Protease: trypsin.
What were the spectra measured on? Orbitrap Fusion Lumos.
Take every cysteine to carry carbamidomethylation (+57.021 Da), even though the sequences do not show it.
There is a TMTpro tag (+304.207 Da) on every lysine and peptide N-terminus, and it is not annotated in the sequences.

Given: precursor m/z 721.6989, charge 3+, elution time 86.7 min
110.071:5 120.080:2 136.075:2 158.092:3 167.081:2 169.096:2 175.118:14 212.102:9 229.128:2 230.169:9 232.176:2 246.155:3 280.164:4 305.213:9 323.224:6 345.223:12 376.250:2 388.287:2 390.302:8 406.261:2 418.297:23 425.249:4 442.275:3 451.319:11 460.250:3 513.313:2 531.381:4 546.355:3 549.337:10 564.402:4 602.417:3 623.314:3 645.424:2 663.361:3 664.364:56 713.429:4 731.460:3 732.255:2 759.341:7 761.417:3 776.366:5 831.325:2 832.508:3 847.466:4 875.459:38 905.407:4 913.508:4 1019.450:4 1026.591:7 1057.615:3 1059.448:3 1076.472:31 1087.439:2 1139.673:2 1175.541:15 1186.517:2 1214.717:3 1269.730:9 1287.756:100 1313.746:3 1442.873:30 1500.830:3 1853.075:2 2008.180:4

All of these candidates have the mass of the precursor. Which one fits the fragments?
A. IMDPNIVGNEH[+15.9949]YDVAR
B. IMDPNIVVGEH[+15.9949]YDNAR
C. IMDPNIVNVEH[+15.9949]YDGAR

A (IMDPNIVGNEH[+15.9949]YDVAR). Count of matched b and y ions: 15 for A, 9 for B and 9 for C.

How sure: 0.90
Labelled peaks:
110.071	imm. H
136.075	imm. Y
158.092	y1-17
175.118	y1
212.102	internal-PN
229.128	y2-17
246.155	y2
305.213	whole tag
345.223	y3
390.302	a1
418.297	b1
460.250	y4
549.337	b2
623.314	y5
664.364	b3
759.341	y6-17
761.417	b4
776.366	y6
847.466	a5
875.459	b5
905.407	y7
1019.450	y8
1059.448	y9-17
1076.472	y9
1175.541	y10